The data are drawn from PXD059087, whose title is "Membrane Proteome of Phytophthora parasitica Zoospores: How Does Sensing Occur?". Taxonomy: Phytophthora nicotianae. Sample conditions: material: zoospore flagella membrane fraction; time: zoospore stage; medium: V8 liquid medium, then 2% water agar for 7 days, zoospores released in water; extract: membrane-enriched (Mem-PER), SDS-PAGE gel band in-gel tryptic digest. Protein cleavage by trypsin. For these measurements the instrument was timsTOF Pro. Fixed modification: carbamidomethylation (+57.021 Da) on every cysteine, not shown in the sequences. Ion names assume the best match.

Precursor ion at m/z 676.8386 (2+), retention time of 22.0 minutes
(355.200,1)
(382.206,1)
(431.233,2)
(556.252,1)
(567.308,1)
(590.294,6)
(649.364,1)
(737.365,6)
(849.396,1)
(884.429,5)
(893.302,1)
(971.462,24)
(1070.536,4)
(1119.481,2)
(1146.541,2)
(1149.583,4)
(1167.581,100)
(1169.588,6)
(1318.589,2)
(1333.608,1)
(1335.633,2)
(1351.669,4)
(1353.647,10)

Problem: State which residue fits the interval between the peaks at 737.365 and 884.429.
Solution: gap=147.064; residue=phenylalanine (F); residue mass=147.068

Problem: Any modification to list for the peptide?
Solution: No.

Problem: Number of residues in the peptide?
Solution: 13 residues long.

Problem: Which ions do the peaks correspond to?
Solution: 590.294 is y6; 737.365 is y7; 884.429 is y8; 971.462 is y9; 1070.536 is y10; 1167.581 is y11; 382.206 is b4; 1149.583 is y11-H2O; 431.233 is int. PVSF

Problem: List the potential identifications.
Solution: GQPVSFFGNGNTK - 0.99

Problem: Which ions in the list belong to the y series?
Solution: y6, y7, y8, y9, y10 and y11.